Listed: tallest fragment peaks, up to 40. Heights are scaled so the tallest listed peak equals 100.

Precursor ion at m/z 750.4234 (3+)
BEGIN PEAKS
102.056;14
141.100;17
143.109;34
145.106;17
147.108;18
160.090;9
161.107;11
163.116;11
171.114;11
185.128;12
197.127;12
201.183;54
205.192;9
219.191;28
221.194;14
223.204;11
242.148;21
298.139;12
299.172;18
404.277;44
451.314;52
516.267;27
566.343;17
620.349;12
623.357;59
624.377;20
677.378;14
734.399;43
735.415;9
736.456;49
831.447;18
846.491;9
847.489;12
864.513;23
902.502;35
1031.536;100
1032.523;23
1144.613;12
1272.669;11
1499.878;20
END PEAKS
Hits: {"[iTRAQ8plex]-VSEGGPAEIAGLQIGDK[iTRAQ8plex]": 0.99}
Mods: an iTRAQ 8-plex tag on the N-terminus and an iTRAQ 8-plex tag on K17; Error: -1.8 ppm; Explained intensity: 64%; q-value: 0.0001; From protein: Tax1-binding protein 3 (TAX1BP3, O14907); Location: 60-76; Neutral mass: 2248.248 Da; Order not fixed by the main ion series: S2-E3, A10-G11
Ion assignments:
102.056: immonium E
171.114: internal-GL
185.128: internal-IA
242.148: internal-LQ
298.139: internal-PAE
299.172: internal-GLQ
404.277: b1
451.314: y1
566.343: y2
620.349: b3
623.357: y3
677.378: b4
734.399: b5
736.456: y4
831.447: b6
846.491: y5-H2O
847.489: y5-NH3
864.513: y5
902.502: b7
1031.536: b8
1144.613: b9
1272.669: b11

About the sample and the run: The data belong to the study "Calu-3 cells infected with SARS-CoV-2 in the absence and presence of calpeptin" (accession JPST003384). Sample species: Homo sapiens. Experimental condition: strain: Calu-3; material: cells. Protease: trypsin. Recorded on TripleTOF 5600.